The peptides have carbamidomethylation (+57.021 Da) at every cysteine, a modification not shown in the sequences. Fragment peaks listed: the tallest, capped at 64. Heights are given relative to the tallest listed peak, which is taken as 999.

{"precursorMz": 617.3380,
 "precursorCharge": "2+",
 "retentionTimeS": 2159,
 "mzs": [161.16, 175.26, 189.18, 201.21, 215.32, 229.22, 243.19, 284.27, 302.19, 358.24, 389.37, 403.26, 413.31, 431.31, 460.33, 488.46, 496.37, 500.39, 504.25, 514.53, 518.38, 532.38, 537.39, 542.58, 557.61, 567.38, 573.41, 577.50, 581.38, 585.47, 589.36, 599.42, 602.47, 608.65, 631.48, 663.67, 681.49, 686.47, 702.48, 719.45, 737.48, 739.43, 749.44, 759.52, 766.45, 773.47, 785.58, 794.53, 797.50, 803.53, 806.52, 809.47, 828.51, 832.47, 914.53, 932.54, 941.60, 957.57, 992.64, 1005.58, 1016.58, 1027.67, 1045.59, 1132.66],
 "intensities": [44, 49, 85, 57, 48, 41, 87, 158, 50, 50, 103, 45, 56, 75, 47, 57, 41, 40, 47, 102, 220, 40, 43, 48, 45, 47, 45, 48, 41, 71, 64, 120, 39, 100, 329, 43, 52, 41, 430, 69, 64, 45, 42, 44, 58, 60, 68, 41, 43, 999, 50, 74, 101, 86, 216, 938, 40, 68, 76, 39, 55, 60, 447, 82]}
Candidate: TSLETALETLR
Est. probability: 0.99
Modifications: none | Theoretical neutral mass: 1232.6612 Da | Share of listed intensity explained: 69% | Bond coverage: 9 of 10 | Order not shown by the fragments: T9-L10
Peak annotations: 803.53 y7, 932.54 y8, 1045.59 y9, 702.48 y6, 631.48 y5, 518.38 y4, 914.53 y8-H2O, 284.27 b3-H2O, 389.37 y3, 514.53 y9-H2O 2+, 828.51 b8-NH3, 608.65 precursor-H2O 2+, 189.18 b2, 1132.66 y10, 431.31 b4, 785.58 y7-H2O, 1027.67 y9-H2O, 413.31 b4-H2O, 302.19 b3, 175.26 y1, 403.26 a4, 161.16 a2, 500.39 y4-H2O, 532.38 b5

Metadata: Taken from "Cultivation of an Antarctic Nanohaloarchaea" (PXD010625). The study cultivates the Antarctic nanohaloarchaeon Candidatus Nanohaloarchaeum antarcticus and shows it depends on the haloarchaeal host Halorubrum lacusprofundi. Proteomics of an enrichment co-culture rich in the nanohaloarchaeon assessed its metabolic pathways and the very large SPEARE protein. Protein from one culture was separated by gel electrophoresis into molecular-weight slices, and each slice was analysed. Experimental condition: run type: fraction series; organism: Candidatus Nanohaloarchaeum antarcticus with Halorubrum lacusprofundi (enrichment co-culture); material: cells (whole cell protein extract); extract: SDS-PAGE gel slice, in-gel trypsin digest; fraction: gel slice 95-175 kDa. The proteins were cleaved with trypsin. Note that the instrument was Orbitrap Fusion Lumos. MS2 resolution: low (0.5 m/z tolerance).